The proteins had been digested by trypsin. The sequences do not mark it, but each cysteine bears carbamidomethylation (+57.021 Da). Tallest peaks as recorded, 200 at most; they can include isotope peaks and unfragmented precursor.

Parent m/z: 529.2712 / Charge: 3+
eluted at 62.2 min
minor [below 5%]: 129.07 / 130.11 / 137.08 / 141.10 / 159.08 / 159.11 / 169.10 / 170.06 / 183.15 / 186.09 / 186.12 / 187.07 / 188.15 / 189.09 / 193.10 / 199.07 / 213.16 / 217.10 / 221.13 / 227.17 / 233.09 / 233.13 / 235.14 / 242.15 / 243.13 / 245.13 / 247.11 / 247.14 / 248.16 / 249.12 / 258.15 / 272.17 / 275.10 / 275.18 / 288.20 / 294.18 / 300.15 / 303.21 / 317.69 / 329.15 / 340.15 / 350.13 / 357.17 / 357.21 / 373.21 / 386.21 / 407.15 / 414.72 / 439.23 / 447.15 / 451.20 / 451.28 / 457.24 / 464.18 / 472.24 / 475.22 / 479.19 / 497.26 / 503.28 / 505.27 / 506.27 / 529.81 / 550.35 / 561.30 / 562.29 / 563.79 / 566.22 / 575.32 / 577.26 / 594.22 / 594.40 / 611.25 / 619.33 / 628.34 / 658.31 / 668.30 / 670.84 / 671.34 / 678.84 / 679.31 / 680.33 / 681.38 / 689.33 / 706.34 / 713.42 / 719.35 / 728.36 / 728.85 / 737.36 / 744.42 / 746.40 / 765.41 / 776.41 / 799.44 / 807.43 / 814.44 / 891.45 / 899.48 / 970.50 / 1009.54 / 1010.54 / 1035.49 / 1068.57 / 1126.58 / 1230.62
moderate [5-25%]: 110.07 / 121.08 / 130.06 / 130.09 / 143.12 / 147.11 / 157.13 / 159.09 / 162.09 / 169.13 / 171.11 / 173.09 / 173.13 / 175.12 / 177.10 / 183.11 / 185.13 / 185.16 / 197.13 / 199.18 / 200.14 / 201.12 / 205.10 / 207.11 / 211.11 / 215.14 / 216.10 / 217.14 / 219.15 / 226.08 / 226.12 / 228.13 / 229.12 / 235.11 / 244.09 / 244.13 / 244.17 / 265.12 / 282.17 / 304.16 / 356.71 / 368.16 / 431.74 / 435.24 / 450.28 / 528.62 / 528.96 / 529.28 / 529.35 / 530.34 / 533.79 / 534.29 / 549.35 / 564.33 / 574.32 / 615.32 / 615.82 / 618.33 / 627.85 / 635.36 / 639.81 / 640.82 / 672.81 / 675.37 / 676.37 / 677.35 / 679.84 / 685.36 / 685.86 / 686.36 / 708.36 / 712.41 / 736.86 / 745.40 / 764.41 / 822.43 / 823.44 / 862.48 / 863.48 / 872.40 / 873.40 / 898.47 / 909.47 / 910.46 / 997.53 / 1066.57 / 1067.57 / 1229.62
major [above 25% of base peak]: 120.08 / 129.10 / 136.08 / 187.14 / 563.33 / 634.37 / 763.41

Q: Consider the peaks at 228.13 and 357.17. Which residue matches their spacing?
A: The two peaks differ by 129.04; this matches glutamate (E), residue mass 129.04.

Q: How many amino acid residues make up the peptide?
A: Residue count: 13.

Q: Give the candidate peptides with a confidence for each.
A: INEYGFVEAPYRK (prob. 99%)

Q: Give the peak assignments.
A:
  120.08 imm F
  121.08 imm F iso1
  129.10 y(1)-H2O
  130.09 y(1)-NH3
  130.11 y(1)-H2O iso1
  136.08 imm Y
  137.08 imm Y iso1
  147.11 y(1)
  200.14 a(2)
  211.11 b(2)-NH3
  228.13 b(2)
  282.17 y(4)²⁺
  300.15 int. VEA
  303.21 y(2)
  304.16 int. GFV
  317.69 y(5)²⁺
  340.15 b(3)-NH3
  350.13 int. EYG
  357.17 b(3)
  368.16 int. YGF
  373.21 y(6)-H2O²⁺
  407.15 int. NEY
  431.74 y(7)²⁺
  464.18 int. NEYG
  505.27 y(8)²⁺
  533.79 y(9)²⁺
  534.29 y(9)²⁺ iso1
  563.33 y(4)
  564.33 y(4) iso1
  577.26 b(5)
  615.32 y(10)²⁺
  615.82 y(10)²⁺ iso1
  634.37 y(5)
  670.84 y(11)-H2O²⁺
  679.84 y(11)²⁺
  680.33 y(11)²⁺ iso1
  728.36 y(12)-NH3²⁺
  728.85 y(12)-NH3²⁺ iso1
  736.86 y(12)²⁺
  737.36 y(12)²⁺ iso1
  745.40 y(6)-H2O
  746.40 y(6)-H2O iso1
  763.41 y(6)
  764.41 y(6) iso1
  862.48 y(7)
  863.48 y(7) iso1
  1009.54 y(8)
  1010.54 y(8) iso1
  1066.57 y(9)
  1067.57 y(9) iso1
  1068.57 y(9) iso2
  1229.62 y(10)
  1230.62 y(10) iso1